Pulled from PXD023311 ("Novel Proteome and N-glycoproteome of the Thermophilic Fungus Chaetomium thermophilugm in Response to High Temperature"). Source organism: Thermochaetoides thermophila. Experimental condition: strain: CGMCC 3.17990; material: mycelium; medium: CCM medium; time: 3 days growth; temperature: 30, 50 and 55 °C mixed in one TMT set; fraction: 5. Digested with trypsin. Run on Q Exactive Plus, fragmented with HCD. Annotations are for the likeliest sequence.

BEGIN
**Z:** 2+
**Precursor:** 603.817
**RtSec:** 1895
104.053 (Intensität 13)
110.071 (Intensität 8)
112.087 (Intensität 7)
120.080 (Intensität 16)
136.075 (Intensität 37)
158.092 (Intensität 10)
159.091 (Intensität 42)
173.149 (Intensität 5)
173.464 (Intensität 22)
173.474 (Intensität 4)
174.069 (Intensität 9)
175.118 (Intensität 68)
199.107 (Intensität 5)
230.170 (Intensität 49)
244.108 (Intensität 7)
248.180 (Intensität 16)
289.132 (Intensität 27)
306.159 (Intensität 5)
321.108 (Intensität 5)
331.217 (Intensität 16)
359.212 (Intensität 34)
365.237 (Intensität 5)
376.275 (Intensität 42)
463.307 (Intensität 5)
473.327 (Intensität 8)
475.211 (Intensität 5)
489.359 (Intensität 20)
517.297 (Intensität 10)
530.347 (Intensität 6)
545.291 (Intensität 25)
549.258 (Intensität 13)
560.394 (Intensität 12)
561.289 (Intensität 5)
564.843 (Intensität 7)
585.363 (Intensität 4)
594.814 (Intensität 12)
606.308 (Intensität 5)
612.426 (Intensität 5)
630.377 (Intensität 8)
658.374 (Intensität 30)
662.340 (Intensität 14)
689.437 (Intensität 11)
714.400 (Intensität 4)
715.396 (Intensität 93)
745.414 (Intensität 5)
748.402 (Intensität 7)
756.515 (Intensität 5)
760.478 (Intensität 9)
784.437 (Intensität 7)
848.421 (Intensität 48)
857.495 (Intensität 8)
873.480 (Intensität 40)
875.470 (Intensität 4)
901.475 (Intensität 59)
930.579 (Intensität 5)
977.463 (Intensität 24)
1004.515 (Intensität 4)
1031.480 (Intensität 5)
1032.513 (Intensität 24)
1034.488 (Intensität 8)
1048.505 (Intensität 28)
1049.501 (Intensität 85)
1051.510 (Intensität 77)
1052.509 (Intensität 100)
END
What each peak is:
175.118,y1 +R
306.159,y2 +M
549.258,y4 +GW
662.340,y5 +L
848.421,y6 +W
359.212,b1 +[TMT6plex]-E
545.291,b2 +W
658.374,b3 +L
715.396,b4 +G
901.475,b5 +W
1032.513,b6 +M
158.092,y1-NH3
289.132,y2-NH3
475.211,y3-NH3
331.217,a1
517.297,a2
630.377,a3
873.480,a5
1004.515,a6
594.814,precursor-H2O 2+
244.108,internal-GW
104.053,immonium M
112.087,immonium R-NH3
159.091,immonium W
230.170,whole tag
Likeliest peptide: [TMT6plex]-EWLGWMR
Conf.: secure
Chemical formula: C54[13C]4H84N13[15N]O12S; Monoisotopic mass: 1205.6218 Da; Cleavages seen: 6 of 6; Protein's organism: Chaetomium thermophilum; Order not shown by the fragments: none